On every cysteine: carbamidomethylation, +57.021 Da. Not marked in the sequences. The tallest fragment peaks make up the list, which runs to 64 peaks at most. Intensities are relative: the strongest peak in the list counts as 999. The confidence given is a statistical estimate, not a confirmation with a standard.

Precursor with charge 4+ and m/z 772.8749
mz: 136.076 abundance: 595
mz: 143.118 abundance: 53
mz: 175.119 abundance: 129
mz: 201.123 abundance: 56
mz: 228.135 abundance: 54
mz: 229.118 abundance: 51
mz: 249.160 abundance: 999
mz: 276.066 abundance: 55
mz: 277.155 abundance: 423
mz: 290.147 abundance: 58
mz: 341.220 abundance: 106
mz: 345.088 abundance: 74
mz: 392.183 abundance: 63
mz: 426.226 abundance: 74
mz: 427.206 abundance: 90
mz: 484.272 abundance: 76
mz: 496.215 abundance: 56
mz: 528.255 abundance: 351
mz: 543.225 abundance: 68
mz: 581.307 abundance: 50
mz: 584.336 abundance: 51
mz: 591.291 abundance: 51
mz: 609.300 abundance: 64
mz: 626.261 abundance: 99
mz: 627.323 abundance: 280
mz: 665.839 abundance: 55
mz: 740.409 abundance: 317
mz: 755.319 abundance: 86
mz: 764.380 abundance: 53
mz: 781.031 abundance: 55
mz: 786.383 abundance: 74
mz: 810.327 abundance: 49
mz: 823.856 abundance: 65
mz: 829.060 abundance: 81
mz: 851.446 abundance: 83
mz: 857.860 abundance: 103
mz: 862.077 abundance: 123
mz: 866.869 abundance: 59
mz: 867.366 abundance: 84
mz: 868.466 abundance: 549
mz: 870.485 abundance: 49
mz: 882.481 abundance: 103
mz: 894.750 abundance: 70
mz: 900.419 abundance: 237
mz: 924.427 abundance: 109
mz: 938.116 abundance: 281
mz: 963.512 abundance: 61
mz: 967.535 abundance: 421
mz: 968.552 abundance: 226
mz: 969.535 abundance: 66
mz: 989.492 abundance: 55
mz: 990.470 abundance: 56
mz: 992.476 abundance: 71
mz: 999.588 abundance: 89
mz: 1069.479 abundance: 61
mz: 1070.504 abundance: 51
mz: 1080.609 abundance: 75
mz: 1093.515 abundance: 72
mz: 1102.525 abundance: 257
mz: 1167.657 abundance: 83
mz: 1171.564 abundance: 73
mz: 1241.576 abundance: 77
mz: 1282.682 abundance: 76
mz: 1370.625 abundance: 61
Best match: LYLDVGSHPEYATAECDSLVQLVTHDR
Probability: 99%
Could also be: none close
PTMs: only the fixed ones
Chemical formula: C134H206N36O46S
Error: +3.1 ppm
Share of listed intensity explained: 73%
Bond coverage: 19 of 26
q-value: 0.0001
Species: Mycobacterium tuberculosis
Measured neutral mass: 3087.470 Da
Peak identities: {"a2": 249.160, "Y immonium": 136.076, "y7": 868.466, "b2": 277.155, "y8": 967.535, "y4": 528.255, "y6": 740.409, "y25+++": 938.116, "y5": 627.323, "y19++": 1102.525, "y24+++": 900.419, "y1": 175.119, "y23+++": 862.077, "int. LVQ": 341.220, "y3": 427.206, "y10": 1167.657, "y7-NH3": 851.446, "y22+++": 829.060, "y11": 1282.682, "y8++": 484.272, "y9": 1080.609, "y7-NH3++": 426.226, "y13++": 786.383, "y26+++": 992.476, "int. YLD": 392.183, "y2": 290.147, "int. SL": 201.123, "int. CD": 276.066, "y20+++": 781.031, "int. VQ": 228.135, "int. LD": 229.118, "y10++": 584.336}

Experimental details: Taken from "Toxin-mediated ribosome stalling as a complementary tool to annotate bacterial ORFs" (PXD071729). Organism: Mycobacterium tuberculosis H37Rv. Cleaved with trypsin. MS instrument: Orbitrap Eclipse.